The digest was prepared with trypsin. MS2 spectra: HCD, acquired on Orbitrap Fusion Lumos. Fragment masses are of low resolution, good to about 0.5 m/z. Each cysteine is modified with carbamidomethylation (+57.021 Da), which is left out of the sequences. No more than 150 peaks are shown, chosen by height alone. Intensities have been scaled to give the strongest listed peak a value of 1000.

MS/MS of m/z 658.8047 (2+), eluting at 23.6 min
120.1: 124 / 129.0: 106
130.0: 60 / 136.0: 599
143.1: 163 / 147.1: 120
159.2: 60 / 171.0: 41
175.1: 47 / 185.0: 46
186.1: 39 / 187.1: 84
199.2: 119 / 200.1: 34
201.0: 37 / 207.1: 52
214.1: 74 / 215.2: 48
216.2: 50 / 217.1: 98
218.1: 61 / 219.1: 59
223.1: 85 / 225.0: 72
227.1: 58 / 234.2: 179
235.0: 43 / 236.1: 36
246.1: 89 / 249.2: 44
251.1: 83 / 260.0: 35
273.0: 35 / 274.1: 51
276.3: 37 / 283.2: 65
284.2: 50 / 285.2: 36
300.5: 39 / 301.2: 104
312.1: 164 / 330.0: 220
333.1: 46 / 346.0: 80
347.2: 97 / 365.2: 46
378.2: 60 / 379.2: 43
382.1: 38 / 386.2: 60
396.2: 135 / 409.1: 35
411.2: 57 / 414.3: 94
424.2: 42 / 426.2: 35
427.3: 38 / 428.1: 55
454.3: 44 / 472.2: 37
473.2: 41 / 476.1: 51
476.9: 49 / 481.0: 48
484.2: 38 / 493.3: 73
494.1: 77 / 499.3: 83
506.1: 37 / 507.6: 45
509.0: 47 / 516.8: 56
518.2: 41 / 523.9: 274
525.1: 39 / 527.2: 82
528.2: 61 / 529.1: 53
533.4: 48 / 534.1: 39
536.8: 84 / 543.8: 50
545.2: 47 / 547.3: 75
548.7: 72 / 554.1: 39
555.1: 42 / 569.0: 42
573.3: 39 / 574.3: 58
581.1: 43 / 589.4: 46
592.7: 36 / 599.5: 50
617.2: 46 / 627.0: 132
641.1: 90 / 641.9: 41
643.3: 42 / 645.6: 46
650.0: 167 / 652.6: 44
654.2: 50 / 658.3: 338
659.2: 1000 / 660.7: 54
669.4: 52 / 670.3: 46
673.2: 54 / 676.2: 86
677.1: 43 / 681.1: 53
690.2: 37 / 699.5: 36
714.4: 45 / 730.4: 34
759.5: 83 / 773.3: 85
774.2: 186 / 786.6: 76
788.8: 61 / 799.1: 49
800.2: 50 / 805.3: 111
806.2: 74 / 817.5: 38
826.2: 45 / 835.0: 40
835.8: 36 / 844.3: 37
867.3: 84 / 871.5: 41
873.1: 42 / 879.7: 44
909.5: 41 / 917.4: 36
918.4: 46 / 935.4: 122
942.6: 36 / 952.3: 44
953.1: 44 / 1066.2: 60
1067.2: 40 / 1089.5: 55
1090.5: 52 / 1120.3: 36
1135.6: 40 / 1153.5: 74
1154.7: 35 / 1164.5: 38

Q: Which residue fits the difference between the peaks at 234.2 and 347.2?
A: With a residue mass of 113.1, leucine or isoleucine (L/I) matches the gap of 113.0.

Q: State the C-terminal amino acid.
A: Lysine, K.

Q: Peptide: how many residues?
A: A total of 11 residues.

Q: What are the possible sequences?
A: YSNM[Oxidation]EESLLSK (high, 99%)

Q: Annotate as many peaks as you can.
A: 234.2 = y2, 650.0 = precursor-H2O 2+, 935.4 = y8-NH3, 147.1 = y1, 805.3 = y7, 129.0 = y1-H2O, 347.2 = y3, 641.1 = b5, 676.2 = y6, 223.1 = a2, 251.1 = b2, 494.1 = b4-H2O, 547.3 = y5, 1153.5 = y10, 806.2 = y7 isotope, 476.9 = y8 2+, 365.2 = b3, 677.1 = y6 isotope, 641.9 = b5 isotope, 1135.6 = y10-H2O, 484.2 = a4, 1154.7 = y10 isotope

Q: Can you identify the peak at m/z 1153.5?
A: You are looking at y10 at m/z 1153.5, which corresponds to the last 10 residues (SNMEESLLSK), charge 1+.

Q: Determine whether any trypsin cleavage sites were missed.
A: No missed sites.

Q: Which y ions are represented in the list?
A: y1, y2, y3, y5, y6, y7, y8 and y10.